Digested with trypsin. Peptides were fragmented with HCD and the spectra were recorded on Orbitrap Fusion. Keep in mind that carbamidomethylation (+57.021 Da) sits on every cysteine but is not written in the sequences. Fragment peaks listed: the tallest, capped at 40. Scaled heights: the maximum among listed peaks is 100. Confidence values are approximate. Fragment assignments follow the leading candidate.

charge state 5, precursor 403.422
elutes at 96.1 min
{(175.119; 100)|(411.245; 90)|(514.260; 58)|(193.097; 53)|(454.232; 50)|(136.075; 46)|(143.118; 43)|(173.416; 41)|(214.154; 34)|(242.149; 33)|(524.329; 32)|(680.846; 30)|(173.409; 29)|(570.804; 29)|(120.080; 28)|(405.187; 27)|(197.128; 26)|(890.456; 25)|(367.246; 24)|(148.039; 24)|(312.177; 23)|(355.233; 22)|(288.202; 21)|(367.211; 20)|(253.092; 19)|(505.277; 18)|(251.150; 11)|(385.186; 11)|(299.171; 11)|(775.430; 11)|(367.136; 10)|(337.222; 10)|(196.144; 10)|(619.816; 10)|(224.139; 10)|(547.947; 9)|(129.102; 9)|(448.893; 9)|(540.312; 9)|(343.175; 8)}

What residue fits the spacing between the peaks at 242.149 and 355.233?
They sit 113.084 apart, and that matches leucine or isoleucine (L/I) (residue mass 113.084).

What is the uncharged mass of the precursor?
Take the m/z, subtract 1.00728, multiply what remains by 5, and you get 2012.074 Da.

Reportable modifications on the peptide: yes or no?
Nope.

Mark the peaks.
136.075 -> immonium Y, 175.119 -> y1, 214.154 -> a2, 224.139 -> b2-H2O, 242.149 -> b2, 251.150 -> internal LH, 253.092 -> internal HD, 299.171 -> internal LQG, 312.177 -> y2, 337.222 -> b3-H2O, 343.175 -> y8^3, 355.233 -> b3, 367.136 -> internal HDN, 411.245 -> y3, 454.232 -> y11^3, 514.260 -> y8^2, 524.329 -> y4, 540.312 -> b5, 570.804 -> y9^2, 680.846 -> y11^2, 775.430 -> y6, 890.456 -> y7

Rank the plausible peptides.
QILQGLGYLHDNHIVHR, near certain

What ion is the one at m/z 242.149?
The peak at m/z 242.149 comes from b2, that is, the first 2 residues (QI), charge 1+.

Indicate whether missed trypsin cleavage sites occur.
There are none.

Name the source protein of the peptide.
Mitogen-activated protein kinase kinase kinase 6 (MAP3K6, O95382), residues 754 to 770.

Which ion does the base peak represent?
That's y1 at m/z 175.119, in other words the last residue (R), charge 1+.